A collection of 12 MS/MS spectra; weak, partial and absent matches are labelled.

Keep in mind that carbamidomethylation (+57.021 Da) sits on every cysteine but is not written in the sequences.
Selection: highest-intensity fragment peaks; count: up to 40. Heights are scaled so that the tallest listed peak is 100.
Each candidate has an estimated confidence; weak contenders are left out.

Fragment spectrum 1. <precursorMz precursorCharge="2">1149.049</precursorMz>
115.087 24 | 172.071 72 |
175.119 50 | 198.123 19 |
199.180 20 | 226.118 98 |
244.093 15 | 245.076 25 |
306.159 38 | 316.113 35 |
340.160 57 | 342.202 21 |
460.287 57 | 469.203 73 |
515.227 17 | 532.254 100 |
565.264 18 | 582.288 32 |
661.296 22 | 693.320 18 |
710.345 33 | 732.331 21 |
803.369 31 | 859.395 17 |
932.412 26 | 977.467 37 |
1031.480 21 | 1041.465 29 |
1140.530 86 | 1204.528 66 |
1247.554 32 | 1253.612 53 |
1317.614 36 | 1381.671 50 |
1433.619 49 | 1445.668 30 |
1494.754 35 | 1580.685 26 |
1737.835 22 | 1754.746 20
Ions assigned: 172.071 -> b2, 175.119 -> y1, 340.160 -> internal PQN, 460.287 -> y4, 469.203 -> internal PQNE, 582.288 -> internal PQNEL, 710.345 -> internal PQNELQ, 977.467 -> y8-CH4SO, 1041.465 -> y8, 1140.530 -> prec-NH3++, 1204.528 -> y9, 1253.612 -> y10-CH4SO, 1317.614 -> y10, 1381.671 -> y11-CH4SO, 1445.668 -> y11, 1494.754 -> y12-CH4SO, 1737.835 -> y14-CH4SO
Match: GNVPQNELQIYTW(+31.99)M(+15.99)DATLR
Confidence in the match: 0.40
Next best: something unlisted [0.60]

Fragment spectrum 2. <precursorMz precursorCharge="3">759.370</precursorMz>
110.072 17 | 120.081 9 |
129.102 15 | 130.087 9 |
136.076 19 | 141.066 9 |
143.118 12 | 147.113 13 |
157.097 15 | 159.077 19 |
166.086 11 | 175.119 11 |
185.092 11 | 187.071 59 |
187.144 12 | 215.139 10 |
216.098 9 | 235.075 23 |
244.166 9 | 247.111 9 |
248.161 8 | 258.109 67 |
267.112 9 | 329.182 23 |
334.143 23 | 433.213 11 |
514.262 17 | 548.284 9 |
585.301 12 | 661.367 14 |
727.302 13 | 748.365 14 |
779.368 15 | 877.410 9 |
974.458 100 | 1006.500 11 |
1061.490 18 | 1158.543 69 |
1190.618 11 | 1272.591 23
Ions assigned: 110.072 -> imm(H), 129.102 -> y1-H2O, 130.087 -> y1-NH3, 136.076 -> imm(Y), 147.113 -> y1, 157.097 -> internal PS-CO, 159.077 -> a2, 185.092 -> internal PS, 187.071 -> b2, 187.144 -> internal TL-CO, 215.139 -> internal TL, 235.075 -> internal SM(+15.99), 247.111 -> internal M(+15.99)V, 248.161 -> y2, 258.109 -> b3, 267.112 -> internal HE, 329.182 -> internal TLN, 334.143 -> internal VSM(+15.99), 433.213 -> internal VSM(+15.99)V, 514.262 -> y4, 585.301 -> y5, 727.302 -> internal PEYAHE, 748.365 -> y6, 877.410 -> y7, 974.458 -> y8, 1061.490 -> y9, 1158.543 -> y10, 1272.591 -> y11
Match: GEAVSM(+15.99)VVTLNPSPEYAHETK with an M+1 precursor
Confidence in the match: 0.99
Calculated monoisotopic mass: 2274.0838 Da

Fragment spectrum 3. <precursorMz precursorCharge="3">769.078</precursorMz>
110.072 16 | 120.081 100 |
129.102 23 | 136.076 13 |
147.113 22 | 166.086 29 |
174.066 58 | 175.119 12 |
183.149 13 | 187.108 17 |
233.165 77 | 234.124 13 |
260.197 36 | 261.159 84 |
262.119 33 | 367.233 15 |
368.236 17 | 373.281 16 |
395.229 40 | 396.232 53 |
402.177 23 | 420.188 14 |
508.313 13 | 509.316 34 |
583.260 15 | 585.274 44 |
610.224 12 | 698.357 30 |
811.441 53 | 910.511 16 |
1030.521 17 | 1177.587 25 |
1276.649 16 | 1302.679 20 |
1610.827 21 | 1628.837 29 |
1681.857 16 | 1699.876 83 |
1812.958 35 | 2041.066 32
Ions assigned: 110.072 -> imm(H), 120.081 -> imm(F), 166.086 -> y1, 1302.679 -> b13, 1610.827 -> b16-H2O, 1628.837 -> b16, 1681.857 -> b17-H2O, 1699.876 -> b17, 1812.958 -> b18, 2041.066 -> b20
Match: KPIINAGDGIGEHPTQALLDVF
Confidence in the match: 0.80
Next best: something unlisted [0.20]

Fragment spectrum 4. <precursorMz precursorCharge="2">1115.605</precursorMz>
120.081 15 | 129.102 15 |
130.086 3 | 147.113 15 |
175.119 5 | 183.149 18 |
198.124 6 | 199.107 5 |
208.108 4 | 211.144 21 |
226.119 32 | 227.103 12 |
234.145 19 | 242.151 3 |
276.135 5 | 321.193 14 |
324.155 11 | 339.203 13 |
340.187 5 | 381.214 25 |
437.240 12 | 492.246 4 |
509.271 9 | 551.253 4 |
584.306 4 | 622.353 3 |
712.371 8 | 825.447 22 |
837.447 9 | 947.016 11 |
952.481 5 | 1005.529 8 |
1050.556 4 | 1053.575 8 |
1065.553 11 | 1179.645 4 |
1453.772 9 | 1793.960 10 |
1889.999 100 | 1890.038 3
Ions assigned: 120.081 -> imm(F), 129.102 -> y1-H2O, 130.086 -> y1-NH3, 147.113 -> y1, 183.149 -> a2, 198.124 -> internal PQ-CO, 199.107 -> internal PE-CO, 211.144 -> b2, 226.119 -> internal PQ, 227.103 -> internal PE, 234.145 -> y2, 242.151 -> internal QI, 276.135 -> internal FQ, 321.193 -> b3-H2O, 324.155 -> internal PPE, 339.203 -> b3, 340.187 -> internal PEL, 381.214 -> y3, 437.240 -> internal PPEL, 492.246 -> y4-NH3, 509.271 -> y4, 584.306 -> internal PPELF, 622.353 -> y5, 712.371 -> internal PPELFQ, 837.447 -> y7, 952.481 -> y8, 1050.556 -> b9, 1065.553 -> y9, 1453.772 -> y12, 1889.999 -> y16
Match: IPQPPELFQIIDNTLQFSK with an M+2 precursor
Confidence in the match: 0.99
Calculated monoisotopic mass: 2227.1889 Da

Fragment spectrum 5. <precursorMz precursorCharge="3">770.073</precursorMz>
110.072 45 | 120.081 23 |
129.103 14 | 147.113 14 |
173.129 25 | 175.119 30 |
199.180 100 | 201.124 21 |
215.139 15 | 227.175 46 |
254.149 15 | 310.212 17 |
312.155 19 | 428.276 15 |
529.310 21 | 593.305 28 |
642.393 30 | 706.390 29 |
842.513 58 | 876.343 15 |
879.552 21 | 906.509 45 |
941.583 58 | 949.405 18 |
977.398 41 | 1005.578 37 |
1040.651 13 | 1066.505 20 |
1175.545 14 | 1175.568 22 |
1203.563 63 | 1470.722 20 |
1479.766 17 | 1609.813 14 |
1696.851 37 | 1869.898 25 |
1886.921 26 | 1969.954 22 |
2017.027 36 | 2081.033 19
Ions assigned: 110.072 -> imm(H), 173.129 -> internal TV-CO, 175.119 -> y1, 199.180 -> a2, 201.124 -> internal TV, 215.139 -> internal LT, 227.175 -> b2, 310.212 -> b3-H2O, 529.310 -> y5-CH4SO, 593.305 -> y5, 642.393 -> y6-CH4SO, 706.390 -> y6, 842.513 -> y8-CH4SO, 906.509 -> y8, 941.583 -> y9-CH4SO, 1005.578 -> y9, 1040.651 -> y10-CH4SO, 1066.505 -> b9, 1175.568 -> a10, 1203.563 -> b10, 1470.722 -> b13-H2O, 2017.027 -> y18-CH4SO, 2081.033 -> y18
Match: ILTVDEHEEHVVSIIASM(+15.99)LR with an M+1 precursor
Confidence in the match: 0.90
Calculated monoisotopic mass: 2306.1940 Da

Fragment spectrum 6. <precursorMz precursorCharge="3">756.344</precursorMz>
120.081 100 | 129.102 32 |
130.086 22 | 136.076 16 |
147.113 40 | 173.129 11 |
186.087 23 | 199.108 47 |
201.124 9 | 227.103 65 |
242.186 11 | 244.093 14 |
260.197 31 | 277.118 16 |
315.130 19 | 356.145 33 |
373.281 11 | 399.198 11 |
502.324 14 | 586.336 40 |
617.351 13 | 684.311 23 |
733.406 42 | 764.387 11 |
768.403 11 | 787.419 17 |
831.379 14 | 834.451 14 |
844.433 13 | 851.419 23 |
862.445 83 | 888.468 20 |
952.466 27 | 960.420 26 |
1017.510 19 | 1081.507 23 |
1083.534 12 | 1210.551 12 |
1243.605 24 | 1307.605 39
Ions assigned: 120.081 -> imm(F), 129.102 -> y1-H2O, 130.086 -> y1-NH3, 147.113 -> y1, 199.108 -> internal EP-CO, 227.103 -> internal EP, 242.186 -> b2, 260.197 -> y2, 277.118 -> internal FE, 356.145 -> internal EPE, 373.281 -> y3, 502.324 -> y4, 586.336 -> b6-H3PO4, 617.351 -> y5, 684.311 -> b6, 733.406 -> b7-H3PO4, 764.387 -> y6, 787.419 -> y7-CH4SO, 831.379 -> b7, 851.419 -> y7, 862.445 -> b8-H3PO4, 888.468 -> y8-CH4SO, 952.466 -> y8, 960.420 -> b8, 1017.510 -> y9-CH4SO, 1081.507 -> y9, 1210.551 -> y10, 1243.605 -> y11-CH4SO, 1307.605 -> y11
Match: KIS(+79.97)AGFFEPEETSM(+15.99)DEILK
Confidence in the match: 0.95
Calculated monoisotopic mass: 2266.0116 Da

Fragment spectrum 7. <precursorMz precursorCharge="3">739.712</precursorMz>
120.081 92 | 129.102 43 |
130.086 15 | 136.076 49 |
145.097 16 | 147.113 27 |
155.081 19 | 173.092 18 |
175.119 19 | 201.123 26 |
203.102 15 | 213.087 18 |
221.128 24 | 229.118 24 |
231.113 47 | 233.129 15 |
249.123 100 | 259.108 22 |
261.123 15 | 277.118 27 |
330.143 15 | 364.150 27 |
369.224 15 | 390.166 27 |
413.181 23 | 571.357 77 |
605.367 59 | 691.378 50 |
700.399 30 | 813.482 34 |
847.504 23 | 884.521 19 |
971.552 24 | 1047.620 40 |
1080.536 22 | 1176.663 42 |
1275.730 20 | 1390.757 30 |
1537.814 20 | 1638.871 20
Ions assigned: 120.081 -> imm(F), 129.102 -> y1-H2O, 130.086 -> y1-NH3, 145.097 -> internal AT-CO, 147.113 -> y1, 155.081 -> internal AT-H2O, 173.092 -> internal AT, 201.123 -> internal SL, 229.118 -> internal VE, 249.123 -> a2, 259.108 -> b2-H2O, 277.118 -> b2, 330.143 -> b3-H2O, 364.150 -> internal TFD, 605.367 -> y5, 847.504 -> y7, 1047.620 -> y9, 1176.663 -> y10, 1275.730 -> y11, 1390.757 -> y12, 1537.814 -> y13, 1638.871 -> y14
Match: EFATETFDVESLNKPFTLK with an M+1 precursor
Confidence in the match: 0.99
Calculated monoisotopic mass: 2215.1049 Da

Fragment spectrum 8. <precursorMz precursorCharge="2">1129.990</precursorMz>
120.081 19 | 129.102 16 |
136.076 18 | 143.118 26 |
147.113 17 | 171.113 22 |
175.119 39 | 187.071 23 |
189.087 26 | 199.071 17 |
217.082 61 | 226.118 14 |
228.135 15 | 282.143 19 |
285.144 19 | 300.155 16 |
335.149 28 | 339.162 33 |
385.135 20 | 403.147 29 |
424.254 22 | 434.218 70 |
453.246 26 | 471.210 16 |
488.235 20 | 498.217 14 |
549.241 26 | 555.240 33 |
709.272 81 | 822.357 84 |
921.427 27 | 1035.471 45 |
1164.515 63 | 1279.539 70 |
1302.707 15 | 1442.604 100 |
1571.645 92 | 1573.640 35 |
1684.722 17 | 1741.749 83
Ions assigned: 136.076 -> imm(Y), 143.118 -> internal GL-CO, 171.113 -> internal GL, 175.119 -> y1, 187.071 -> internal EG, 189.087 -> a2, 199.071 -> b2-H2O, 217.082 -> b2, 228.135 -> internal GLG, 282.143 -> internal EGL-H2O, 300.155 -> internal EGL, 335.149 -> y2, 385.135 -> b4-H2O, 403.147 -> b4, 434.218 -> y3, 498.217 -> b5-H2O, 549.241 -> y4, 555.240 -> b6-H2O, 709.272 -> y5, 822.357 -> y6, 921.427 -> y7, 1035.471 -> y8, 1164.515 -> y9, 1279.539 -> y10, 1442.604 -> y11, 1571.645 -> y12, 1684.722 -> y13, 1741.749 -> y14
Match: SEEGLGIEYDENVICDVCR with an M+2 precursor
Confidence in the match: 0.99
Calculated monoisotopic mass: 2255.9675 Da

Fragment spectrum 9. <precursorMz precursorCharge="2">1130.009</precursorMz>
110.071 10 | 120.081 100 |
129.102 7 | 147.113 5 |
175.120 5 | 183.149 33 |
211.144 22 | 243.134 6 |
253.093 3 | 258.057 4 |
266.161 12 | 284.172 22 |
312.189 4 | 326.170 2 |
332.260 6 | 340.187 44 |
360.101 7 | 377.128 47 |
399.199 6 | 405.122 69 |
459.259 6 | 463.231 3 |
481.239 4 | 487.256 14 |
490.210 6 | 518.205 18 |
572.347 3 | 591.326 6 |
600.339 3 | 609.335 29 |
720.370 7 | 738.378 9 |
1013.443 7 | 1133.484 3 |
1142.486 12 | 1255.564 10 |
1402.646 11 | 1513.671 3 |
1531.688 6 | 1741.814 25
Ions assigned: 110.071 -> imm(H), 120.081 -> imm(F), 129.102 -> y1-H2O, 147.113 -> y1, 183.149 -> internal LP-CO, 211.144 -> internal LP, 243.134 -> internal LE, 253.093 -> internal DH, 258.057 -> b2, 266.161 -> y2-H2O, 284.172 -> y2, 326.170 -> internal PID, 340.187 -> internal PLE, 377.128 -> a3, 399.199 -> y3, 405.122 -> b3, 463.231 -> internal PIDH, 487.256 -> internal PLEF, 490.210 -> a4, 518.205 -> b4, 591.326 -> y5-H2O, 600.339 -> internal PLEFL, 609.335 -> y5, 720.370 -> y6-H2O, 738.378 -> y6, 1013.443 -> y8, 1142.486 -> y9, 1255.564 -> y10, 1402.646 -> y11, 1513.671 -> y12-H2O, 1531.688 -> y12, 1741.814 -> y14
Match: CN(-17.03)FLPLEFLECDEPIDHK
Confidence in the match: 0.75
Next best: something unlisted [0.25]

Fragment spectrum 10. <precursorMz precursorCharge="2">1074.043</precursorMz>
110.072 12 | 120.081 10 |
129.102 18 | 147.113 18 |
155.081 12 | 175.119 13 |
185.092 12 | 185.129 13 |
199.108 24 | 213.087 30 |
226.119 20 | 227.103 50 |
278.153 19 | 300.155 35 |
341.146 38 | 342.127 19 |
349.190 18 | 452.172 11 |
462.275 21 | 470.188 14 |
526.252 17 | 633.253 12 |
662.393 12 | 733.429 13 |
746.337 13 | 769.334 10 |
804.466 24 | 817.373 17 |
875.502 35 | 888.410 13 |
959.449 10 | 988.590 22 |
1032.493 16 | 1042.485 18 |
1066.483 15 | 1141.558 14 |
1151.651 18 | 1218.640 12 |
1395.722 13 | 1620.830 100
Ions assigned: 129.102 -> y1-H2O, 147.113 -> y1, 155.081 -> internal PG, 185.092 -> internal DP-CO, 185.129 -> b2, 199.108 -> internal PE-CO, 213.087 -> internal DP, 226.119 -> internal PGA, 227.103 -> internal PE, 278.153 -> y2, 300.155 -> b3, 341.146 -> internal PGAD, 349.190 -> y3, 462.275 -> y4, 470.188 -> internal PGADE, 526.252 -> b5, 633.253 -> internal PGADEY, 662.393 -> y6, 733.429 -> y7, 804.466 -> y8, 875.502 -> y9, 988.590 -> y10, 1151.651 -> y11, 1395.722 -> y13, 1620.830 -> y16
Match: LADPEPGADEYLAAATVLAMK with an M+1 precursor
Confidence in the match: 0.99
Calculated monoisotopic mass: 2145.0664 Da

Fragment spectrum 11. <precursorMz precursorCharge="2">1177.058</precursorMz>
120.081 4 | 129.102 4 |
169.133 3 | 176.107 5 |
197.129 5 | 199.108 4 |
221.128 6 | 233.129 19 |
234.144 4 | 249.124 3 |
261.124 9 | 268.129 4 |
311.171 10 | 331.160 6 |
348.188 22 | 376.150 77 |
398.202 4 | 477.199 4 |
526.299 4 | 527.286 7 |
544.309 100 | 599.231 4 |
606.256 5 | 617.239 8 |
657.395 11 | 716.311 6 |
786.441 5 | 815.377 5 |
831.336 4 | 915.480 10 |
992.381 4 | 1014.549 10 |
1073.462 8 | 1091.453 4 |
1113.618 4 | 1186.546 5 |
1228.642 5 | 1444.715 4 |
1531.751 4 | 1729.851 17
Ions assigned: 120.081 -> imm(F), 129.102 -> y1-H2O, 169.133 -> internal PV-CO, 197.129 -> internal PV, 199.108 -> internal TP, 221.128 -> a2, 233.129 -> internal PY-CO, 234.144 -> y2, 249.124 -> b2, 261.124 -> internal PY, 311.171 -> internal PVN, 331.160 -> y3-NH3, 348.188 -> y3, 376.150 -> internal PYD, 398.202 -> internal PVNS, 477.199 -> internal TPYD, 526.299 -> y5-H2O, 527.286 -> y5-NH3, 544.309 -> y5, 606.256 -> b5-H2O, 617.239 -> internal PTSSED, 657.395 -> y6, 786.441 -> y7, 915.480 -> y8, 1014.549 -> y9, 1113.618 -> y10, 1228.642 -> y11, 1444.715 -> y13, 1531.751 -> y14, 1729.851 -> y16
Match: FTPYDPTSSEDVVEEIPVNSK
Confidence in the match: 0.99
Calculated monoisotopic mass: 2352.1009 Da

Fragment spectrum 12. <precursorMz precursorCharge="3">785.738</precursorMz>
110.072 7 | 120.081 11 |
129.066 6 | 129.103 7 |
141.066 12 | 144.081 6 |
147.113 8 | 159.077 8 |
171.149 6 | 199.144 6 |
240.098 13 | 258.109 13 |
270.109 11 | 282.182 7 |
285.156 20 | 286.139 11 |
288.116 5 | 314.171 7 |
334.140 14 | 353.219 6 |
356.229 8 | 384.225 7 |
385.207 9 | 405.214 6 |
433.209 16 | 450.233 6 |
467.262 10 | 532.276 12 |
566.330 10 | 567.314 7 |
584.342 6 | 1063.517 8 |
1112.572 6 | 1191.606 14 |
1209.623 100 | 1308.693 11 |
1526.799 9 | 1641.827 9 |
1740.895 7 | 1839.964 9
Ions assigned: 120.081 -> imm(F), 129.103 -> y1-H2O, 141.066 -> b2-H2O, 147.113 -> y1, 159.077 -> b2, 171.149 -> internal VV-CO, 199.144 -> internal VV, 240.098 -> internal EQ-H2O, 258.109 -> internal EQ, 270.109 -> b3-H2O, 286.139 -> internal VDA, 288.116 -> b3, 314.171 -> internal VVD, 334.140 -> internal DAF, 385.207 -> internal VVDA, 433.209 -> internal VDAF, 1112.572 -> y10, 1191.606 -> y11-H2O, 1209.623 -> y11, 1308.693 -> y12, 1526.799 -> y14, 1641.827 -> y15, 1740.895 -> y16, 1839.964 -> y17
Match: GTEQVVVDAFVPPRPPNTTSDK with an M+1 precursor
Confidence in the match: 0.90
Calculated monoisotopic mass: 2353.1914 Da

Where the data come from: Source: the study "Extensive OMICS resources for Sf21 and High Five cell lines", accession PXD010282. The study's record names Spodoptera frugiperda and Trichoplusia ni. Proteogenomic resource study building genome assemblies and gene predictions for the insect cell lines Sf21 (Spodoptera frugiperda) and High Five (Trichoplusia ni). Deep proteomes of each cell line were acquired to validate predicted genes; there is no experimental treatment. The protease here was trypsin. These are deconvoluted peaks, so an ion of higher charge, the precursor included, can appear at its 1+ m/z.